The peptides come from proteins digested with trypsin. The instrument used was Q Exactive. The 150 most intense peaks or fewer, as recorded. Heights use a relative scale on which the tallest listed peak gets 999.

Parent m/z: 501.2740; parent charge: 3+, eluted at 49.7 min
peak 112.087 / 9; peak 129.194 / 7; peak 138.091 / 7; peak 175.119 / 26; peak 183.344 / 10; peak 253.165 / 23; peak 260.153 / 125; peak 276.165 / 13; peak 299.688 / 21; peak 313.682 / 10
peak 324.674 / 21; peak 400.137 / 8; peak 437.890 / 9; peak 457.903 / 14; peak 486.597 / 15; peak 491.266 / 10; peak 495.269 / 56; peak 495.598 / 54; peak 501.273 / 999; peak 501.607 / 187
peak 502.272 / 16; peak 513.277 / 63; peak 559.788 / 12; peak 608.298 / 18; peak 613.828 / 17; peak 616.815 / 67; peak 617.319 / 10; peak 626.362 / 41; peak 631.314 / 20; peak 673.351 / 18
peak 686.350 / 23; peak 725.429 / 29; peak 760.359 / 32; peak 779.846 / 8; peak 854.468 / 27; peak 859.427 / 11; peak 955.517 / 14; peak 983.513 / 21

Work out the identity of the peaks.
175.119 is y1 +R, 276.165 is y2 +T, 260.153 is y4++ +SR, 324.674 is y5++ +E, 495.269 is y8++ +LVE, 559.788 is y9++ +E, 616.815 is y10++ +N, 513.277 is b4, 626.362 is b5 +L, 313.682 is b5++, 725.429 is b6 +V, 854.468 is b7 +E, 983.513 is b8 +E, 613.828 is b10++ +SR, 631.314 is y5-NH3, 760.359 is y6-NH3, 859.427 is y7-NH3, 608.298 is y10-NH3++, 686.350 is y11-NH3++, 253.165 is b2-NH3, 955.517 is a8, 501.273 is precursor+++, 112.087 is immonium R-NH3, 501.607 is precursor+++ isotope, 617.319 is y10++ isotope

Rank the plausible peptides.
LRNELVEESRTR 0.99

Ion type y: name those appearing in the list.
y1, y2, y4, y5, y8, y9 and y10.